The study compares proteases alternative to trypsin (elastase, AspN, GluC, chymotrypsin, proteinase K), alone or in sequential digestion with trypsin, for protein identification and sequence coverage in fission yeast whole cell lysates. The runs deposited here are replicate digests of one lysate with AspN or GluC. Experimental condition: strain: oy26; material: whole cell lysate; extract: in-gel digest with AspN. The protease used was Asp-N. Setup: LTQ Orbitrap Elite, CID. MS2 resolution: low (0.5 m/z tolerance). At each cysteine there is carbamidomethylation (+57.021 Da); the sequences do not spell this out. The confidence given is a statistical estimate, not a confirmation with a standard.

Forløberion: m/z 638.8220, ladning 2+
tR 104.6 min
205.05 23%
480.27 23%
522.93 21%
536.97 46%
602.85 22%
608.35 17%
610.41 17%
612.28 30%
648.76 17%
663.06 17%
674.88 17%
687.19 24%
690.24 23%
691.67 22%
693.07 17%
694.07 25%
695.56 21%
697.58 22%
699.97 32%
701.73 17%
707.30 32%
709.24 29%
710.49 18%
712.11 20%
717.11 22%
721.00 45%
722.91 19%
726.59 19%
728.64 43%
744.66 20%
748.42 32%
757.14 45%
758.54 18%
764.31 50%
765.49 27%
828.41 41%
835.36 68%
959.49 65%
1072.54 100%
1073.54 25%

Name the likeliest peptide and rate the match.
DVARVASEMIW
ID confidence: confident

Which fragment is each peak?
y1 (205.05) | b9^2 (480.27) | y9-H2O^2 (522.93) | b10^2 (536.97) | b6 (612.28) | b8 (828.41) | y7 (835.36) | b9 (959.49) | b10 (1072.54) | b10 iso1 (1073.54)

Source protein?
Probable mitochondrial-processing peptidase subunit beta (qcr1, Q9P7X1), residues 417 to 427.

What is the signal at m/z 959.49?
At m/z 959.49: b9, corresponding to the first 9 residues (DVARVASEM), charge 1+.

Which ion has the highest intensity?
That's b10 at m/z 1072.54, in other words the first 10 residues (DVARVASEMI), charge 1+.